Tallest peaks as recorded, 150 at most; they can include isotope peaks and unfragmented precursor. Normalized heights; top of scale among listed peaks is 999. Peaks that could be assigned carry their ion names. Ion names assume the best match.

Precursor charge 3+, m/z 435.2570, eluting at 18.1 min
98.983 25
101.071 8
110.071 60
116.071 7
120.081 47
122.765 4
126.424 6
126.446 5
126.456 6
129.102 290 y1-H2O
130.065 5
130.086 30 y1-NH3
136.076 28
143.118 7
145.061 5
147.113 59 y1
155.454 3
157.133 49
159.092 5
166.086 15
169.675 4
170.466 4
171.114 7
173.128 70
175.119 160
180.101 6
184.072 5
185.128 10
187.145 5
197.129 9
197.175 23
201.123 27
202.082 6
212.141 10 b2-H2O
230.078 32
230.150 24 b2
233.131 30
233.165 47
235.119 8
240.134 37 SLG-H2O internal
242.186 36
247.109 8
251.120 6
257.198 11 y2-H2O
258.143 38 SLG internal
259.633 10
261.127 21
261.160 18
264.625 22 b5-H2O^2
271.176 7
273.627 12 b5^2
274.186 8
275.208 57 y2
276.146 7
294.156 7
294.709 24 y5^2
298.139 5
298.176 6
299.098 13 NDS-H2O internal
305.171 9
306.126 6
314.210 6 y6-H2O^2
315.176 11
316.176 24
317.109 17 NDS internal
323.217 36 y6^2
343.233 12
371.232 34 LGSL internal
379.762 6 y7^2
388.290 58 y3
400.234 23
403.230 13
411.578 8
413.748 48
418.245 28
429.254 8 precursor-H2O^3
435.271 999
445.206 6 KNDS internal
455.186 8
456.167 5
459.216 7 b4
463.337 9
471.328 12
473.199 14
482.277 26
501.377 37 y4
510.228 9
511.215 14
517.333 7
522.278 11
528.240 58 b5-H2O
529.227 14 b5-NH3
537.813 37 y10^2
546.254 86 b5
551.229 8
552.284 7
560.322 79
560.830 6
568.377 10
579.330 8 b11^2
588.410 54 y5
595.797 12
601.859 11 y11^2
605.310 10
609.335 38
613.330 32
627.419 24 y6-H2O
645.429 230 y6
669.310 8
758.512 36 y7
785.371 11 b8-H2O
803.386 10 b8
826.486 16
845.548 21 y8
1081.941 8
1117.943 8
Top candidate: TKNDSLGSLLKK (prob. 99%)
Cleavages seen: 10 of 11 | From protein: NEDD8-activating enzyme E1 regulatory subunit (SMACR_03792, A0A8S9A5Z7) | Residues: 120-131 | Organism: Sordaria macrospora | Order taken from the database: N3-D4

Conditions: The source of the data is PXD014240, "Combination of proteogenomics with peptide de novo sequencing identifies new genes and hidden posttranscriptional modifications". The origin of the sample is Sordaria macrospora. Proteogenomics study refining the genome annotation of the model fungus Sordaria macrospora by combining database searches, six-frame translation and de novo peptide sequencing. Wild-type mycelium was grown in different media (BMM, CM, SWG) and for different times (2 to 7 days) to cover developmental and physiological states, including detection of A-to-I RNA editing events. Sample conditions: strain: R19027 (wild type); genotype: wild type; genome: PRJNA391581; material: mycelium; time: 7 days; medium: BMM liquid medium; method: trypsin digestion, pH 8. Digest: trypsin.